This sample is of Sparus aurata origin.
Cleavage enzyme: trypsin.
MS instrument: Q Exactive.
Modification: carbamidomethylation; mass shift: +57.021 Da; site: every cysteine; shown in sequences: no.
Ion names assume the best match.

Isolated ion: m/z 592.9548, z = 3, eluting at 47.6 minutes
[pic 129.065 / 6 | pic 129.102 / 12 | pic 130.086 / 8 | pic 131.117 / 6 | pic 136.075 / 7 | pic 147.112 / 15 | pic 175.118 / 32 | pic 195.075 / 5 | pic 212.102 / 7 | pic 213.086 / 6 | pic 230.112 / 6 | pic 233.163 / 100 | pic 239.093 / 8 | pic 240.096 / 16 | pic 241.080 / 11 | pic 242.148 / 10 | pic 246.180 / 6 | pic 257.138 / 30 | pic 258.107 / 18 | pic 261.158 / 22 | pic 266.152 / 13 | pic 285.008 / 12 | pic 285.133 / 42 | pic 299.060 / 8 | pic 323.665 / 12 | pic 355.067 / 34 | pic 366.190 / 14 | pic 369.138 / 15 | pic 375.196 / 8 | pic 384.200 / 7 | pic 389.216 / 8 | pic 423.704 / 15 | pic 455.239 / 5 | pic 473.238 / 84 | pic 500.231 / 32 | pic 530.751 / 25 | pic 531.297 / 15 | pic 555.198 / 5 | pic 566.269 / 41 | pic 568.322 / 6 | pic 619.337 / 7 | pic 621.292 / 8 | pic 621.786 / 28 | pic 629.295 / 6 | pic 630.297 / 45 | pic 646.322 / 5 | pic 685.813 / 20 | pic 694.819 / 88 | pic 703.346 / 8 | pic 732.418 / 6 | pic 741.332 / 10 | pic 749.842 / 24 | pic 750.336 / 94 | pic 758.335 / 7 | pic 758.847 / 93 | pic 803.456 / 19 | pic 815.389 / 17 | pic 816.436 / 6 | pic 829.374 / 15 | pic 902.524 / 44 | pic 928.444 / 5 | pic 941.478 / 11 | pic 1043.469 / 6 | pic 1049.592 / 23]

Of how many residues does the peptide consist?
A total of 15 residues.

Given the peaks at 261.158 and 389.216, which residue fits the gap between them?
The spacing of 128.058 matches glutamine (Q), whose residue mass is 128.059.

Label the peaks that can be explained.
| m/z | ion |
|---|---|
| 175.118 | y(1) |
| 375.196 | y(3) |
| 531.297 | y(4) |
| 266.152 | y(4)^2+ |
| 323.665 | y(5)^2+ |
| 423.704 | y(7)^2+ |
| 473.238 | y(8)^2+ |
| 530.751 | y(9)^2+ |
| 566.269 | y(10)^2+ |
| 630.297 | y(11)^2+ |
| 694.819 | y(12)^2+ |
| 758.847 | y(13)^2+ |
| 815.389 | y(14)^2+ |
| 261.158 | b(2) |
| 389.216 | b(3) |
| 646.322 | b(5) |
| 758.335 | y(6)-17 |
| 829.374 | y(7)-17 |
| 928.444 | y(8)-17 |
| 1043.469 | y(9)-17 |
| 621.292 | y(11)-18^2+ |
| 621.786 | y(11)-17^2+ |
| 685.813 | y(12)-18^2+ |
| 749.842 | y(13)-18^2+ |
| 750.336 | y(13)-17^2+ |
| 233.163 | a(2) |
| 230.112 | int(QE-28) |
| 240.096 | int(QE-18) |
| 242.148 | int(LQ) |
| 258.107 | int(QE) |

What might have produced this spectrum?
FLQEQADVAEDRAER (very strong)
Another precursor seems to contribute: HFVALSTNAVK (2+, m/z 593.83): y(1) 147.112, y(2) 246.180, b(2) 285.133, b(3) 384.200, b(4) 455.239, b(5) 568.322, y(6) 619.337, y(7) 732.418, y(8) 803.456, y(9) 902.524, b(9) 941.478, y(10) 1049.592